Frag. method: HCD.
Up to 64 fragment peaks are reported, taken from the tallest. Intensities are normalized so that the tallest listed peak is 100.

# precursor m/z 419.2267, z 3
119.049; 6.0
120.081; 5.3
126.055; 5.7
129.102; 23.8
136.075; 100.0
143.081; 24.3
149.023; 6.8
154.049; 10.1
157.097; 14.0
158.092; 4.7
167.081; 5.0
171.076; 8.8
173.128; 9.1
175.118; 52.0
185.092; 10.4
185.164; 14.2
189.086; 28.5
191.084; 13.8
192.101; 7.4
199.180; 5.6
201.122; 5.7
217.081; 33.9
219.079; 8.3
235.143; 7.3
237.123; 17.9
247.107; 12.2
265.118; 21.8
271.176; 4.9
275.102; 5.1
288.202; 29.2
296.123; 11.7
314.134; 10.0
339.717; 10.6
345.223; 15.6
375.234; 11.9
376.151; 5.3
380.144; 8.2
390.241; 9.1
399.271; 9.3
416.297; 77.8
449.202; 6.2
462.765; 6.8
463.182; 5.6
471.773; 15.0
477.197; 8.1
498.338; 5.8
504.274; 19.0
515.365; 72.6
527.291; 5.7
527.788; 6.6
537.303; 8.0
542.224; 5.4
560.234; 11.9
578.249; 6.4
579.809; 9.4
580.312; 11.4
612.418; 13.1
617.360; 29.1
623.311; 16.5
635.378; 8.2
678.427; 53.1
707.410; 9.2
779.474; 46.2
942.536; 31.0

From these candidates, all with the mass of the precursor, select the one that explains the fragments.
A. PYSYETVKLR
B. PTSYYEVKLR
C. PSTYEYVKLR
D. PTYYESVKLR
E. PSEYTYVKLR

Option E. b and y ion matches: 5 for A, 6 for B, 10 for C, 5 for D and 15 for E.

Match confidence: 99%
Fragment matches: 136.075: Y immonium | 416.297: y3 | 515.365: y4 | 678.427: y5 | 175.118: y1 | 779.474: y6 | 217.081: internal SE | 942.536: y7 | 288.202: y2 | 189.086: internal SE-CO | 265.118: internal YT | 237.123: internal YT-CO | 471.773: y7²⁺ | 157.097: a2 | 247.107: internal YT-H2O | 560.234: b5-H2O | 296.123: b3-H2O | 580.312: y9²⁺ M+1 | 339.717: y5²⁺ | 185.092: b2 | 314.134: b3 | 579.809: y9²⁺ | 399.271: y3-NH3 | 390.241: y6²⁺ | 380.144: internal SEY | 477.197: b4 | 462.765: y7-H2O²⁺ | 527.788: y8-H2O²⁺ M+1 | 578.249: b5 | 449.202: a4 | 498.338: y4-NH3 | 527.291: y8-H2O²⁺ | 167.081: b2-H2O | 271.176: y2-NH3 | 158.092: y1-NH3